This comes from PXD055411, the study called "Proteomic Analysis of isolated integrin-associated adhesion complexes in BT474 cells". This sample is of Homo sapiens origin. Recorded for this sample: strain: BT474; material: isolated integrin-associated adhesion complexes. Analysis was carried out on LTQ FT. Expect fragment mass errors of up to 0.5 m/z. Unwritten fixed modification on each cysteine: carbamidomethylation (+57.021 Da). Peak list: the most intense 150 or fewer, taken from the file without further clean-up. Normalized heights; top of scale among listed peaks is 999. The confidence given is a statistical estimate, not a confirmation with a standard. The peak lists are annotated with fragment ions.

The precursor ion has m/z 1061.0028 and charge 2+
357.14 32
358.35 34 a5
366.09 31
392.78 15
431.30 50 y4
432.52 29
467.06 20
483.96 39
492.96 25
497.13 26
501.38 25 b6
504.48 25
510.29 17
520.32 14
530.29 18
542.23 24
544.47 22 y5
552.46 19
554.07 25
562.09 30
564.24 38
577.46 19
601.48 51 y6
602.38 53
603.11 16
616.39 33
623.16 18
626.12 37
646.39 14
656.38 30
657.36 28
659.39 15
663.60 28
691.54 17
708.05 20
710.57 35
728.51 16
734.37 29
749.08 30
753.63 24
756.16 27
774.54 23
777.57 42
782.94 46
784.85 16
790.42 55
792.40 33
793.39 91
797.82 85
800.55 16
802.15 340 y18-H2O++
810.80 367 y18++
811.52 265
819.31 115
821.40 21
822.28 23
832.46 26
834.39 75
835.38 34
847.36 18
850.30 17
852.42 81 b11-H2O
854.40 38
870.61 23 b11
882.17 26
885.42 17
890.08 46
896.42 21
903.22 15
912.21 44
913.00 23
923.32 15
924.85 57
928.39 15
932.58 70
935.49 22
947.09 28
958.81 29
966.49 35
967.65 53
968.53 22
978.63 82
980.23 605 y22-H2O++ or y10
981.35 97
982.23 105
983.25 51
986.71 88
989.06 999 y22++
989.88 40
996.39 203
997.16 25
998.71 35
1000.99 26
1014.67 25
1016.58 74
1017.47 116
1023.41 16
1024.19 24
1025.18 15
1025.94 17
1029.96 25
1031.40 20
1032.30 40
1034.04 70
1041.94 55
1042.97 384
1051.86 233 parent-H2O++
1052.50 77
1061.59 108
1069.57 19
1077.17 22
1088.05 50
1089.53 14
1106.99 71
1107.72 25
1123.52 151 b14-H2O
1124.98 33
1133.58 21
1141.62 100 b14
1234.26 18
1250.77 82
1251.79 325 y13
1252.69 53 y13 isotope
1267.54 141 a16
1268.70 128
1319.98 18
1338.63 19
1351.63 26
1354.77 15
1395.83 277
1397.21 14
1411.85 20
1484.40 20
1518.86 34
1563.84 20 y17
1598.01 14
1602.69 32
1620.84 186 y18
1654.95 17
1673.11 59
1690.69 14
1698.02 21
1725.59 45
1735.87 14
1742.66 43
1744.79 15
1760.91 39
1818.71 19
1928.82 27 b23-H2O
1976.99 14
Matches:
#1 GSP(ox)GADGP(ox)AGAP(ox)GTPGPQGIAGQR	unlikely, 30%
#2 GSP(ox)GADGPAGAP(ox)GTPGP(ox)QGIAGQR	unlikely, 20%
#3 GSP(ox)GADGPAGAP(ox)GTP(ox)GPQGIAGQR	unlikely, 15%
#4 GSPGADGP(ox)AGAP(ox)GTPGP(ox)QGIAGQR	unlikely, 10%
#5 something else	unlikely, 25%
Neutral mass: 2119.991 Da